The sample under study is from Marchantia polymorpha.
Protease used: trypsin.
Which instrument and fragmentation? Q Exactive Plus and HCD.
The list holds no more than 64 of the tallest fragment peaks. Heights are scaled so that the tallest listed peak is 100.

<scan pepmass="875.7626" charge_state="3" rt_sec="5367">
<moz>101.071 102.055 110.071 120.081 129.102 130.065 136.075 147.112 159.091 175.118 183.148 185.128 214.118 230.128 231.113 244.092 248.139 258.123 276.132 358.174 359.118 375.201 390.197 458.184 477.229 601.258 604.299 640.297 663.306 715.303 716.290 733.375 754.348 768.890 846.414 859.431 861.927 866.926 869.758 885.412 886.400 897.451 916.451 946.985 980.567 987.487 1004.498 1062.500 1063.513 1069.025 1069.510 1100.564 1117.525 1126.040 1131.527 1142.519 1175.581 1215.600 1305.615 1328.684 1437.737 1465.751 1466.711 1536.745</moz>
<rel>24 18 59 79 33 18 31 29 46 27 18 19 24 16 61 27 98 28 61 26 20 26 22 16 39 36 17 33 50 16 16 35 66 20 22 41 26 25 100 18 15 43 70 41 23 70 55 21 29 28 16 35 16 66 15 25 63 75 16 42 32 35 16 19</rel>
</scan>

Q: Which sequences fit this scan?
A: {"QFVNEDVAWAHLDIAGPVWSNEK": "very high, 99%"}

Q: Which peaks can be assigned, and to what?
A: a1 101.071 | imm(E) 102.055 | imm(H) 110.071 | imm(F) 120.081 | y1-H2O 129.102 | y1 147.112 | imm(W) 159.091 | IA internal 185.128 | VN internal 214.118 | NE internal 244.092 | a2 248.139 | b2-H2O 258.123 | b2 276.132 | b3-NH3 358.174 | NED internal 359.118 | b3 375.201 | y3 390.197 | VNED internal 458.184 | y4 477.229 | b5-NH3 601.258 | b11-H2O++ 640.297 | y5 663.306 | b6-H2O 715.303 | b6-NH3 716.290 | y13++ 733.375 | b13-H2O++ 754.348 | y14++ 768.890 | b15-H2O++ 846.414 | y7 859.431 | y15++ 861.927 | prec-H2O+++ 869.758 | b8-H2O 885.412 | b8-NH3 886.400 | y16++ 897.451 | y8 916.451 | y17++ 946.985 | y9 987.487 | y18++ 1004.498 | y19++ 1069.025 | y10 1100.564 | y20-NH3++ 1117.525 | y20++ 1126.040 | b10-H2O 1142.519 | y11 1215.600 | y12 1328.684 | y13 1465.751

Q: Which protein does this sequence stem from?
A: Cytosol aminopeptidase domain-containing protein (AXG93_1154s2100, A0A176WSD8), residues 781 to 803 (not unique: other genes encoding it, 1).

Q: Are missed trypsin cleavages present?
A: Count: 0.

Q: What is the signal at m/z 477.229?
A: At m/z 477.229: y4, corresponding to the last 4 residues (SNEK), charge 1+.